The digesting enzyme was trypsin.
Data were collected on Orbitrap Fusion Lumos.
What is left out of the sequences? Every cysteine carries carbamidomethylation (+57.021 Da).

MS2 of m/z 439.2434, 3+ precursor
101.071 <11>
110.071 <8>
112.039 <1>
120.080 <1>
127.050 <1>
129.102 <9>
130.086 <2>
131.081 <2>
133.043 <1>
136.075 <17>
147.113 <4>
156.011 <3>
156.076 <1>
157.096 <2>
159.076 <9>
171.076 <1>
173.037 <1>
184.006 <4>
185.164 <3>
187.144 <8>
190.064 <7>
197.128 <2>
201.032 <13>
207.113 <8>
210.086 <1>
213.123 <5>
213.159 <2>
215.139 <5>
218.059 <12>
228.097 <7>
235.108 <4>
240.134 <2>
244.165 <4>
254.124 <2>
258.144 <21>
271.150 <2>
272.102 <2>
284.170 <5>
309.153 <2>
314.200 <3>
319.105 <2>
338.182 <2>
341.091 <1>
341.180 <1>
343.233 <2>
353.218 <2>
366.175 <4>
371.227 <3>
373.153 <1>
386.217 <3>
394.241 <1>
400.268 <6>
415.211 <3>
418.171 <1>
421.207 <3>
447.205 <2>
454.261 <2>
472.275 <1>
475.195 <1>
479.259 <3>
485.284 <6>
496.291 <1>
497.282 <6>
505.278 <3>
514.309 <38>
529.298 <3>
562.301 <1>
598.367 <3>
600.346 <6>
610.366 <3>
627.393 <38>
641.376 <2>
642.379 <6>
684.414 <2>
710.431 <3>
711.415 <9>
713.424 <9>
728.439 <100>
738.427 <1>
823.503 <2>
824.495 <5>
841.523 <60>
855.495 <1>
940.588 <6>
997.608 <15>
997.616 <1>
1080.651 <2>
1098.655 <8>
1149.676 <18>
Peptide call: GCTGVITLNRPK
Probability: 0.99
Alternative assignments: n/a
Mods: only the fixed ones; Elemental formula: C55H98N18O17S; Mass error: +0.4 ppm; Intensity explained: 66%; Bond coverage: 10 of 11; Order taken from the database: G1-C2
Interpreted peaks: y1-H2O+ = 129.102, y1-NH3+ = 130.086, int TG-CO = 131.081, imm C(cam) = 133.043, y1+ = 147.113, int GV = 157.096, int TG = 159.076, int VI-CO = 185.164, int IT-CO = 187.144, a2+ = 190.064, int IT-H2O = 197.128, int VI = 213.159, int IT = 215.139, b2+ = 218.059, int TGV-H2O = 240.134, y2+ = 244.165, int TGV = 258.144, int NR = 271.150, y5++ = 314.200, b3+ = 319.105, int TGVI = 371.227, y3+ = 400.268, int CTGV = 418.171, b5+ = 475.195, int TLNR = 485.284, y4-NH3+ = 497.282, y4+ = 514.309, y5-NH3+ = 610.366, y5+ = 627.393, y6-H2O+ = 710.431, y6-NH3+ = 711.415, y6+ = 728.439, y7-NH3+ = 824.495, y7+ = 841.523, y8+ = 940.588, y9+ = 997.616, y10-H2O+ = 1080.651, y10+ = 1098.655